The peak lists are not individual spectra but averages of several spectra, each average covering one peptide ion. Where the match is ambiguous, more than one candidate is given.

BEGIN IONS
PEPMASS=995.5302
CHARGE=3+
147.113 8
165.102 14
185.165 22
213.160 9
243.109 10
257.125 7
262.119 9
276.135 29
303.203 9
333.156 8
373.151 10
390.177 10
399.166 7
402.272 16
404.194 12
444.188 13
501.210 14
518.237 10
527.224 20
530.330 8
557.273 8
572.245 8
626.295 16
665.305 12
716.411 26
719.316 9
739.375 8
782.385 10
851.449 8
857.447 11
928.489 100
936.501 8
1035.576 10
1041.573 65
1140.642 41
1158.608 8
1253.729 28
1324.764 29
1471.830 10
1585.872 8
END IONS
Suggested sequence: PLAKVIN[Deamidated]DNFGIIEGLMTTVHATTATQK (30%); PLAKVINDN[Deamidated]FGIIEGLMTTVHATTATQK (25%)
Same sequence; the site is what is uncertain.
Peak labels, assuming the first: y1 +K = 147.113; y8 = 857.447; y11 +TTV = 1158.608; y16^2 = 851.449; y18^2 +GI = 936.501; b6-NH3^2 = 303.203

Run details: Sample: Escherichia coli. Precursors were fragmented using HCD.